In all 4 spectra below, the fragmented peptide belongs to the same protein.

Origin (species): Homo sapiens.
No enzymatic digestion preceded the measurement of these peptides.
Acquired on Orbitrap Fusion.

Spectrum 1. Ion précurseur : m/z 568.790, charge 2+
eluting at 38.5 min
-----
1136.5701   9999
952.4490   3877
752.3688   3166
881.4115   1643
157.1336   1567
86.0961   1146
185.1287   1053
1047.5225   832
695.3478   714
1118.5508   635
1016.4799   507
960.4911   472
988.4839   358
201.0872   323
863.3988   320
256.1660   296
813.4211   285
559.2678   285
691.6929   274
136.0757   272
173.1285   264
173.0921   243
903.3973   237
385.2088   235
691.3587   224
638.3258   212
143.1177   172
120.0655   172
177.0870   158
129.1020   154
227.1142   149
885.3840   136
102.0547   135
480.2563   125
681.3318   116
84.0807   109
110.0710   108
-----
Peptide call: AIAEGGASRFSA - 99%
What each peak is:
  177.0870 y(2)
  480.2563 y(4)
  638.3258 y(6)
  695.3478 y(7)
  752.3688 y(8)
  881.4115 y(9)
  952.4490 y(10)
  185.1287 b(2)
  256.1660 b(3)
  385.2088 b(4)
  813.4211 b(9)
  960.4911 b(10)
  1047.5225 b(11)
  863.3988 y(9)-H2O
  157.1336 a(2)
  1136.5701 p
  173.0921 int AE-CO
  201.0872 int AE
  86.0961 Imm-L/I
  102.0547 Imm-E

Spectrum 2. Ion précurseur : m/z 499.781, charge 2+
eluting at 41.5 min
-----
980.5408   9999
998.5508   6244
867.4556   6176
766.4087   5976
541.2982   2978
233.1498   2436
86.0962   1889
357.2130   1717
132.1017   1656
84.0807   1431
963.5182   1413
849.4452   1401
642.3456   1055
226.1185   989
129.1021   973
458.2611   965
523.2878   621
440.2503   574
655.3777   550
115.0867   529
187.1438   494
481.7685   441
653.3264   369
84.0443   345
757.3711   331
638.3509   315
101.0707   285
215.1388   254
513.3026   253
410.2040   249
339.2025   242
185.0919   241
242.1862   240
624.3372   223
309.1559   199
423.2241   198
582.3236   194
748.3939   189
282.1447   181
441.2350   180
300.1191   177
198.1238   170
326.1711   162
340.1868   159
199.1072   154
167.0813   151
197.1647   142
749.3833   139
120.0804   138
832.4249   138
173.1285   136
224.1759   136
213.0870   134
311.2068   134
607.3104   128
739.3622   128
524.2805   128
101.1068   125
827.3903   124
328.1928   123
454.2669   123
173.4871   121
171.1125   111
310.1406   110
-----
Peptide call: KLDPSPQTI - 99%
What each peak is:
  132.1017 y(1)
  233.1498 y(2)
  458.2611 y(4)
  642.3456 y(6)
  757.3711 y(7)
  242.1862 b(2)
  357.2130 b(3)
  454.2669 b(4)
  541.2982 b(5)
  638.3509 b(6)
  766.4087 b(7)
  867.4556 b(8)
  215.1388 y(2)-H2O
  440.2503 y(4)-H2O
  441.2350 y(4)-NH3
  624.3372 y(6)-H2O
  739.3622 y(7)-H2O
  224.1759 b(2)-H2O
  339.2025 b(3)-H2O
  340.1868 b(3)-NH3
  523.2878 b(5)-H2O
  748.3939 b(7)-H2O
  749.3833 b(7)-NH3
  849.4452 b(8)-H2O
  101.1068 a(1)
  513.3026 a(5)
  998.5508 p
  167.0813 int PS-H2O
  185.0919 int PS
  198.1238 int PQ-CO
  213.0870 int DP
  226.1185 int PQ
  282.1447 int PSP
  300.1191 int DPS
  326.1711 int LDP
  410.2040 int PSPQ
  84.0443 Imm-Q-NH3
  84.0807 Imm-K-NH3
  86.0962 Imm-L/I
  101.0707 Imm-Q

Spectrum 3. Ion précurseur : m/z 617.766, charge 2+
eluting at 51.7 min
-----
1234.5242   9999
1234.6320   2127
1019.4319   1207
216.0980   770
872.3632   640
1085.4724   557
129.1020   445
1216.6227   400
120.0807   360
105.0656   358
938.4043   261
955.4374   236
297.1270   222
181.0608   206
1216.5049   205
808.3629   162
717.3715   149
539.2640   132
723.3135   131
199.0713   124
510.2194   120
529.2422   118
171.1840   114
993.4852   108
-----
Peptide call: SQFGEM(ox)GGKFM - 99%
What each peak is:
  297.1270 y(2)
  539.2640 y(5)
  872.3632 y(8)
  1019.4319 y(9)
  510.2194 y(9) 2+
  216.0980 b(2)
  938.4043 b(9)
  1085.4724 b(10)
  808.3629 y(8)-CH4SO
  955.4374 y(9)-CH4SO
  199.0713 b(2)-NH3
  1234.5242 p
  120.0807 Imm-F

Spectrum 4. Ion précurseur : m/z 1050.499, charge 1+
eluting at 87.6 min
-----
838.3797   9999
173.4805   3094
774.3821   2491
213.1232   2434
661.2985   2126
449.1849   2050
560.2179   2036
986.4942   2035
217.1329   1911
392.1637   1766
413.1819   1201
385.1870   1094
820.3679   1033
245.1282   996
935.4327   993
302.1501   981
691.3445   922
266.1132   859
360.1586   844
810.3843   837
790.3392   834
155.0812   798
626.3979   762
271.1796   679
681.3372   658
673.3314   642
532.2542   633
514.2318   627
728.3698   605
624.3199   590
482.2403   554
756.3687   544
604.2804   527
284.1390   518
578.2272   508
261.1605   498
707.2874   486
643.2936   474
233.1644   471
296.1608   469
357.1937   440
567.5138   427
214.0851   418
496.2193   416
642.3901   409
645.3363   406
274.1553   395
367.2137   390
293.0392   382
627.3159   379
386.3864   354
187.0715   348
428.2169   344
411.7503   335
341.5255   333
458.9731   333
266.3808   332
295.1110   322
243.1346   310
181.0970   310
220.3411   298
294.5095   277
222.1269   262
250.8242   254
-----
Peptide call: FLEGPFM(ox)PP - 99%
What each peak is:
  213.1232 y(2)
  360.1586 y(3)
  604.2804 y(5)
  661.2985 y(6)
  790.3392 y(7)
  261.1605 b(2)
  691.3445 b(6)
  838.3797 b(7)
  935.4327 b(8)
  296.1608 y(3)-CH4SO
  673.3314 b(6)-H2O
  774.3821 b(7)-CH4SO
  820.3679 b(7)-H2O
  233.1644 a(2)
  810.3843 a(7)
  986.4942 p-CH4SO
  302.1501 int GPF
  392.1637 int PFM(ox)
  449.1849 int GPFM(ox)

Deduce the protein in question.
Eukaryotic translation initiation factor 4 gamma 2 (EIF4G2, P78344).

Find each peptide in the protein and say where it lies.
AIAEGGASRFSA (4-15), FLEGPFMPP (351-359), SQFGEMGGKFM (420-430), KLDPSPQTI (742-750).

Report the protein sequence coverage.
41 of 907 residues; coverage 5%.